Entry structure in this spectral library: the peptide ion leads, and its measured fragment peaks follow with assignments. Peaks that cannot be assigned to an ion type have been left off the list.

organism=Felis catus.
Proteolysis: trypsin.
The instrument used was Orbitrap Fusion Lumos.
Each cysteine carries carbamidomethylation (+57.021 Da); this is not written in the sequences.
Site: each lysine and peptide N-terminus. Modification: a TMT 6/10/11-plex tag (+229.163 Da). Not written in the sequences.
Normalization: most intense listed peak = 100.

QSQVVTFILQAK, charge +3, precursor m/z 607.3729
120.08 = 54 = F immonium
230.17 = 72 = whole tag
376.28 = 100 = y1
447.31 = 56 = y2
558.35 = 21 = y3-NH3
573.32 = 33 = b3
575.37 = 42 = y3
672.39 = 44 = b4
688.45 = 44 = y4
771.45 = 24 = b5
801.54 = 12 = y5
854.49 = 54 = b6-H2O
872.50 = 49 = b6
1001.55 = 13 = b7-H2O
1019.57 = 26 = b7
Chance of being right: 99%